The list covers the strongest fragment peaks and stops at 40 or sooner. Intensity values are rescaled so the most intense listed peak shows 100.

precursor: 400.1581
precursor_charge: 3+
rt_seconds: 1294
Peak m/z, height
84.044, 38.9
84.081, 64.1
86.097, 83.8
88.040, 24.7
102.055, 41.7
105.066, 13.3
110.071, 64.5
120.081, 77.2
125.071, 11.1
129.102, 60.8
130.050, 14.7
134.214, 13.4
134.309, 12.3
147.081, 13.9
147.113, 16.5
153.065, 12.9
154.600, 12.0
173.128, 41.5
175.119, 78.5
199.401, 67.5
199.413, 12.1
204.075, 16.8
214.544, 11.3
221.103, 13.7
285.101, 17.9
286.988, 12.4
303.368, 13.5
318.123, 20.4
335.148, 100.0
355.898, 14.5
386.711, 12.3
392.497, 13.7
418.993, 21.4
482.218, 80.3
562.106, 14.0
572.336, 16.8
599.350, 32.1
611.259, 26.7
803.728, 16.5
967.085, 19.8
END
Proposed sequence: HM(ox)STDEFC(cam)R (0.99)
Modifications: oxidation on M2 and carbamidomethylation on C8 | Molecular formula: C47H71N15O18S2 | Matched intensity: 47% | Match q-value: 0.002 | Stretches of unproven order: H1-M2, S3-D5
Explained peaks: 84.044 imm(E-H2O); 88.040 imm(D); 102.055 imm(E); 110.071 imm(H); 120.081 imm(F); 175.119 y1; 221.103 b2-CH4SO; 285.101 b2; 318.123 y2-NH3; 335.148 y2; 482.218 y3; 611.259 y4

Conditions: The sample material stems from Schistosoma mansoni. The sample: material: esophageal fragment of adult worm; time: adult, 45 days after mouse infection. Cleavage enzyme: trypsin. The data come from Q Exactive HF.